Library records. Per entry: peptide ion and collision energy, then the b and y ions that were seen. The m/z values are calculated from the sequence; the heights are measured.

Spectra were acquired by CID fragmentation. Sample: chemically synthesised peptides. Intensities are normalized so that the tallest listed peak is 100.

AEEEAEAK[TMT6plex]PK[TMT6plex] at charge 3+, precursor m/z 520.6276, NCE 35
330.130 Th / 1.0 "b3"
415.797 Th / 3.0 "y3++"
451.315 Th / 3.0 "y4++"
473.328 Th / 56.0 "y2"
530.209 Th / 3.0 "b5"
544.277 Th / 100.0 "b8++"
551.355 Th / 2.0 "y6++"
615.877 Th / 1.0 "y7++"
659.252 Th / 2.0 "b6"
680.398 Th / 2.0 "y8++"
730.289 Th / 1.0 "b7"

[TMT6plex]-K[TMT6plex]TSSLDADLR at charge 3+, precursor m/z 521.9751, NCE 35
175.119 Th / 2.0 "y1"
288.203 Th / 35.0 "y2"
431.774 Th / 1.0 "b4++"
474.267 Th / 2.0 "y4"
545.829 Th / 11.0 "b6++"
638.861 Th / 100.0 "b8++"
695.403 Th / 2.0 "b9++"

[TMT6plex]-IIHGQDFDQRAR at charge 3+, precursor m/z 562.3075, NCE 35
175.119 Th / 5.0 "y1"
246.156 Th / 8.0 "y2"
265.662 Th / 100.0 "y4++"
297.202 Th / 8.0 "b3++"
323.175 Th / 3.0 "y5++"
325.713 Th / 5.0 "b4++"
343.254 Th / 14.0 "b1"
389.742 Th / 7.0 "b5++"
396.709 Th / 61.0 "y6++"
402.257 Th / 1.0 "y3"
447.256 Th / 17.0 "b6++"
454.223 Th / 5.0 "y7++"
456.338 Th / 26.0 "b2"
518.252 Th / 2.0 "y8++"
520.790 Th / 4.0 "b7++"
530.316 Th / 13.0 "y4"
546.763 Th / 7.0 "y9++"
578.303 Th / 8.0 "b8++"
593.397 Th / 15.0 "b3"
615.292 Th / 10.0 "y10++"
642.333 Th / 2.0 "b9++"
645.343 Th / 2.0 "y5"
650.419 Th / 6.0 "b4"
671.834 Th / 22.0 "y11++"
720.383 Th / 15.0 "b10++"
755.902 Th / 21.0 "b11++"
778.477 Th / 5.0 "b5"
792.411 Th / 3.0 "y6"
893.504 Th / 38.0 "b6"
907.438 Th / 1.0 "y7"
1040.573 Th / 1.0 "b7"
1155.600 Th / 27.0 "b8"

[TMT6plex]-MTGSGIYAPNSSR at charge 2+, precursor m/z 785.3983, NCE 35
262.151 Th / 1.0 "y2"
349.183 Th / 2.0 "y3"
361.211 Th / 27.0 "b1"
462.258 Th / 16.0 "b2"
463.226 Th / 4.0 "y4"
482.746 Th / 2.0 "y9++"
519.280 Th / 10.0 "b3"
526.262 Th / 6.0 "y10++"
560.279 Th / 42.0 "y5"
605.297 Th / 1.0 "y12++"
606.312 Th / 15.0 "b4"
631.316 Th / 26.0 "y6"
663.333 Th / 37.0 "b5"
794.379 Th / 29.0 "y7"
907.463 Th / 10.0 "y8"
939.481 Th / 71.0 "b7"
964.485 Th / 27.0 "y9"
1010.518 Th / 100.0 "b8"
1051.517 Th / 14.0 "y10"
1108.538 Th / 37.0 "y11"
1209.586 Th / 65.0 "y12"
1221.614 Th / 5.0 "b10"
1308.646 Th / 3.0 "b11"
1395.678 Th / 9.0 "b12"

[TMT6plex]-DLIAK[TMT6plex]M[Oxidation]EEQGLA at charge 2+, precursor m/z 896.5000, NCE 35
345.197 Th / 49.0 "b1"
388.219 Th / 3.0 "y4"
458.281 Th / 24.0 "b2"
517.262 Th / 3.0 "y5"
571.365 Th / 33.0 "b3"
573.852 Th / 3.0 "b6++"
638.373 Th / 14.0 "b7++"
642.402 Th / 16.0 "b4"
646.304 Th / 2.0 "y6"
667.863 Th / 6.0 "y10++"
702.894 Th / 46.0 "b8++"
724.405 Th / 6.0 "y11++"
766.923 Th / 46.0 "b9++"
793.340 Th / 7.0 "y7"
795.434 Th / 58.0 "b10++"
851.976 Th / 100.0 "b11++"
999.660 Th / 18.0 "b5"
1146.696 Th / 3.0 "b6"
1150.598 Th / 12.0 "y8"
1221.635 Th / 21.0 "y9"
1275.738 Th / 4.0 "b7"
1334.719 Th / 7.0 "y10"
1404.781 Th / 6.0 "b8"
1447.803 Th / 20.0 "y11"

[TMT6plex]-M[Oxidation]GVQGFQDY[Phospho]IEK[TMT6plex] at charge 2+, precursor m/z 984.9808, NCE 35
376.276 Th / 51.0 "y1"
377.206 Th / 15.0 "b1"
434.227 Th / 6.0 "b2"
505.318 Th / 29.0 "y2"
533.295 Th / 19.0 "b3"
552.762 Th / 2.0 "y6++"
618.402 Th / 9.0 "y3"
626.297 Th / 5.0 "y7++"
654.807 Th / 12.0 "y8++"
661.354 Th / 25.0 "b4"
718.376 Th / 11.0 "b5"
768.371 Th / 7.0 "y10++"
796.882 Th / 10.0 "y11++"
861.432 Th / 100.0 "y4"
865.444 Th / 20.0 "b6"
976.459 Th / 71.0 "y5"
993.503 Th / 5.0 "b7"
1104.518 Th / 2.0 "y6"
1108.529 Th / 60.0 "b8"
1251.586 Th / 20.0 "y7"
1308.607 Th / 63.0 "y8"
1351.559 Th / 6.0 "b9"
1464.643 Th / 10.0 "b10"
1535.734 Th / 7.0 "y10"
1592.756 Th / 21.0 "y11"
1593.686 Th / 37.0 "b11"

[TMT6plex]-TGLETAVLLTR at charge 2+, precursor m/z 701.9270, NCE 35
276.167 Th / 3.0 "y2"
331.218 Th / 15.0 "b1"
388.239 Th / 17.0 "b2"
389.251 Th / 6.0 "y3"
451.769 Th / 13.0 "y8++"
501.323 Th / 26.0 "b3"
502.335 Th / 10.0 "y4"
601.403 Th / 12.0 "y5"
630.366 Th / 43.0 "b4"
672.440 Th / 22.0 "y6"
731.414 Th / 20.0 "b5"
773.488 Th / 68.0 "y7"
802.451 Th / 71.0 "b6"
901.519 Th / 100.0 "b7"
902.531 Th / 49.0 "y8"
1014.603 Th / 68.0 "b8"
1015.615 Th / 19.0 "y9"
1072.636 Th / 70.0 "y10"
1127.687 Th / 31.0 "b9"
1228.735 Th / 20.0 "b10"

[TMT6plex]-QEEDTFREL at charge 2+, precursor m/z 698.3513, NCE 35
358.229 Th / 9.0 "b1"
417.246 Th / 2.0 "y3"
487.271 Th / 14.0 "b2"
564.314 Th / 4.0 "y4"
568.283 Th / 36.0 "b7++"
616.314 Th / 14.0 "b3"
632.804 Th / 31.0 "b8++"
665.362 Th / 98.0 "y5"
731.341 Th / 100.0 "b4"
780.389 Th / 10.0 "y6"
832.389 Th / 14.0 "b5"
909.431 Th / 12.0 "y7"
979.457 Th / 10.0 "b6"
1038.474 Th / 10.0 "y8"

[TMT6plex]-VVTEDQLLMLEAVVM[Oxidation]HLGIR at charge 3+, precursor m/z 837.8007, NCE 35
329.239 Th / 10.0 "b1"
345.224 Th / 45.0 "y3"
421.239 Th / 5.0 "y7++"
428.307 Th / 25.0 "b2"
458.309 Th / 35.0 "y4"
506.292 Th / 15.0 "y9++"
529.355 Th / 10.0 "b3"
595.367 Th / 70.0 "y5"
627.355 Th / 10.0 "y11++"
658.397 Th / 20.0 "b4"
692.876 Th / 15.0 "y12++"
742.403 Th / 70.0 "y6"
749.418 Th / 15.0 "y13++"
773.424 Th / 20.0 "b5"
805.960 Th / 5.0 "y14++"
869.989 Th / 10.0 "y15++"
901.483 Th / 95.0 "b6"
927.502 Th / 5.0 "y16++"
940.540 Th / 65.0 "y8"
1011.577 Th / 75.0 "y9"
1014.567 Th / 100.0 "b7"
1027.547 Th / 40.0 "b16++"
1042.548 Th / 10.0 "y18++"
1084.089 Th / 85.0 "b17++"
1092.082 Th / 20.0 "y19++"
1112.600 Th / 35.0 "b18++"
1127.651 Th / 95.0 "b8"
1140.619 Th / 70.0 "y10"
1169.142 Th / 55.0 "b19++"
1253.703 Th / 30.0 "y11"
1258.691 Th / 45.0 "b9"
1371.776 Th / 10.0 "b10"
1384.744 Th / 25.0 "y12"
1500.818 Th / 15.0 "b11"
1571.855 Th / 10.0 "b12"

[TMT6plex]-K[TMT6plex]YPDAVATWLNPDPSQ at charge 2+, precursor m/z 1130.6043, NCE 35
331.161 Th / 4.0 "y3"
446.188 Th / 1.0 "y4"
543.241 Th / 15.0 "y5"
587.428 Th / 5.0 "b1"
652.884 Th / 9.0 "b8++"
657.284 Th / 7.0 "y6"
745.924 Th / 6.0 "b9++"
750.491 Th / 6.0 "b2"
770.368 Th / 2.0 "y7"
802.466 Th / 11.0 "b10++"
859.488 Th / 49.0 "b11++"
908.014 Th / 8.0 "b12++"
956.447 Th / 11.0 "y8"
962.571 Th / 23.0 "b4"
965.527 Th / 100.0 "b13++"
1033.608 Th / 6.0 "b5"
1057.495 Th / 10.0 "y9"
1132.677 Th / 4.0 "b6"
1203.714 Th / 11.0 "b7"
1298.638 Th / 2.0 "y12"
1304.761 Th / 8.0 "b8"
1490.841 Th / 8.0 "b9"
1510.717 Th / 1.0 "y14"
1603.925 Th / 19.0 "b10"
1717.968 Th / 27.0 "b11"
1930.047 Th / 5.0 "b13"

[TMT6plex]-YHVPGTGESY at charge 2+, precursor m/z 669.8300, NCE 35
269.113 Th / 2.0 "y2"
392.221 Th / 1.0 "b5++"
393.234 Th / 3.0 "b1"
442.745 Th / 9.0 "b6++"
471.256 Th / 2.0 "b7++"
530.292 Th / 21.0 "b2"
535.777 Th / 30.0 "b8++"
556.225 Th / 2.0 "y5"
579.293 Th / 25.0 "b9++"
613.246 Th / 1.0 "y6"
629.361 Th / 100.0 "b3"
710.299 Th / 84.0 "y7"
726.414 Th / 1.0 "b4"
783.435 Th / 3.0 "b5"
809.368 Th / 6.0 "y8"
884.483 Th / 3.0 "b6"
941.504 Th / 2.0 "b7"
1070.547 Th / 2.0 "b8"